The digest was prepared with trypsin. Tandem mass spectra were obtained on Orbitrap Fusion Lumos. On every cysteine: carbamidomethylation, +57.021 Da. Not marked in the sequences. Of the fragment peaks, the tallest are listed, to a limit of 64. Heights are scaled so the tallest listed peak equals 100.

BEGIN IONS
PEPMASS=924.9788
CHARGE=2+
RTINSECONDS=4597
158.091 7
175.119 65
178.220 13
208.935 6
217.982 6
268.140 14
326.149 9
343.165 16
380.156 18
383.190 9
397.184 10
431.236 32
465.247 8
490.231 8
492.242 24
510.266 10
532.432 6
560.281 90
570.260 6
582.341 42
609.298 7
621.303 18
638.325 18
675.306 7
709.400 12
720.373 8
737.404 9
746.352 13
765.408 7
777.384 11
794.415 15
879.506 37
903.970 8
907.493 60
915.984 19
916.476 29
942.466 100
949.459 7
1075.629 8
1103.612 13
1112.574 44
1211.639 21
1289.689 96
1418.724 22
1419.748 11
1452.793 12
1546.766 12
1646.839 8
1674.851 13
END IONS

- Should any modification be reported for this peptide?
  Yes. Present: cyclisation to pyroglutamate on the N-terminus.

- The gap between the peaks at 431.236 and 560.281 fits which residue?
  Observed difference: 129.045. Matching residue: glutamate (E). Residue mass: 129.043.

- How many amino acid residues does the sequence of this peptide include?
  Number of residues: 17.

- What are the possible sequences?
  [Gln->pyro-Glu]-QRELQVGIPVADEAGQR
Est. probability: 99%
Other possibilities: none

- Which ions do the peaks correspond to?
  175.119 [y1], 431.236 [y4], 560.281 [y5], 675.306 [y6], 746.352 [y7], 942.466 [y9], 1112.574 [y11], 1211.639 [y12], 1452.793 [y14], 268.140 [b2], 397.184 [b3], 510.266 [b4], 638.325 [b5], 737.404 [b6], 794.415 [b7], 907.493 [b8], 1103.612 [b10], 1289.689 [b12], 1418.724 [b13], 1546.766 [b15], 1674.851 [b16], 158.091 [y1-NH3], 380.156 [b3-NH3], 621.303 [b5-NH3], 720.373 [b6-NH3], 777.384 [b7-NH3], 709.400 [a6], 879.506 [a8], 1075.629 [a10], 915.984 [parent-H2O++], 916.476 [parent-NH3++], 383.190 [internal PVAD]